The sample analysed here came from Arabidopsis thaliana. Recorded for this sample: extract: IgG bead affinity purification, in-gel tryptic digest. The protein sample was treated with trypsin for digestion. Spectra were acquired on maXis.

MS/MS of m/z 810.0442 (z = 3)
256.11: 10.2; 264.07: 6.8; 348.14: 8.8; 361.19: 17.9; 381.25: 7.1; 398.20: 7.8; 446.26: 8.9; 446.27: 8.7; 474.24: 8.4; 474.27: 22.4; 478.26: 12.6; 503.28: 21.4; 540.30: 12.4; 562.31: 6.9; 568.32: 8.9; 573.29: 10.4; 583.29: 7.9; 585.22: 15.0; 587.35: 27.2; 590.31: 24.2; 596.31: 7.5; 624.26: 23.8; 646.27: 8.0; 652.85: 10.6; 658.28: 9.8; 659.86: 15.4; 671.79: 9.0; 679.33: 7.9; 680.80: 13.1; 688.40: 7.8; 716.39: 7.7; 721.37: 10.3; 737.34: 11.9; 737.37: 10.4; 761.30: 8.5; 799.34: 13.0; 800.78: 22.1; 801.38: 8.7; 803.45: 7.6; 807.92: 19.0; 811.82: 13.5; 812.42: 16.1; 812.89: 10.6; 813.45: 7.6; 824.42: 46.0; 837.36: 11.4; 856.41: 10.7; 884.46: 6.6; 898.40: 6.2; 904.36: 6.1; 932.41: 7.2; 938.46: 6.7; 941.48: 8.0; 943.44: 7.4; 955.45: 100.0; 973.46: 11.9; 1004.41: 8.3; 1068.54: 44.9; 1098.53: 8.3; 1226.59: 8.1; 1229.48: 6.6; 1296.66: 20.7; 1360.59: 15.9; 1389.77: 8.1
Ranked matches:
1) DKNEDSSDLQDLIMSFSGLGEK, highly likely, 90%
Mods: none; Calculated monoisotopic mass: 2427.1111 Da; Share of listed intensity explained: 44%; Bonds covered: 9 of 21; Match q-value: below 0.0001; Order not shown by the fragments: D1-L9, S15-F16, L19-K22
Explained peaks:
256.11: 10.2 [unassigned]; 264.07: 6.8 [unassigned]; 348.14: 8.8 [unassigned]; 361.19: 17.9 [unassigned]; 381.25: 7.1 [unassigned]; 398.20: 7.8 [unassigned]; 446.26: 8.9 [y4]; 446.27: 8.7 [unassigned]; 474.24: 8.4 [unassigned]; 474.27: 22.4 [unassigned]; 478.26: 12.6 [unassigned]; 503.28: 21.4 [y5]; 540.30: 12.4 [unassigned]; 562.31: 6.9 [unassigned]; 568.32: 8.9 [unassigned]; 573.29: 10.4 [y6-NH3]; 583.29: 7.9 [unassigned]; 585.22: 15.0 [b5-NH3]; 587.35: 27.2 [unassigned]; 590.31: 24.2 [y6]; 596.31: 7.5 [unassigned]; 624.26: 23.8 [b11²⁺]; 646.27: 8.0 [unassigned]; 652.85: 10.6 [unassigned]; 658.28: 9.8 [unassigned]; 659.86: 15.4 [unassigned]; 671.79: 9.0 [b12-H2O²⁺]; 679.33: 7.9 [unassigned]; 680.80: 13.1 [b12²⁺]; 688.40: 7.8 [unassigned]; 716.39: 7.7 [unassigned]; 721.37: 10.3 [unassigned]; 737.34: 11.9 [b13²⁺]; 737.37: 10.4 [unassigned]; 761.30: 8.5 [unassigned]; 799.34: 13.0 [unassigned]; 800.78: 22.1 [unassigned]; 801.38: 8.7 [unassigned]; 803.45: 7.6 [unassigned]; 807.92: 19.0 [unassigned]; 811.82: 13.5 [unassigned]; 812.42: 16.1 [unassigned]; 812.89: 10.6 [unassigned]; 813.45: 7.6 [unassigned]; 824.42: 46.0 [y8]; 837.36: 11.4 [b15-H2O²⁺]; 856.41: 10.7 [unassigned]; 884.46: 6.6 [unassigned]; 898.40: 6.2 [unassigned]; 904.36: 6.1 [unassigned]; 932.41: 7.2 [unassigned]; 938.46: 6.7 [unassigned]; 941.48: 8.0 [unassigned]; 943.44: 7.4 [unassigned]; 955.45: 100.0 [y9]; 973.46: 11.9 [unassigned]; 1004.41: 8.3 [b9]; 1068.54: 44.9 [y10]; 1098.53: 8.3 [unassigned]; 1226.59: 8.1 [unassigned]; 1229.48: 6.6 [b11-H2O]; 1296.66: 20.7 [y12]; 1360.59: 15.9 [b12]; 1389.77: 8.1 [unassigned]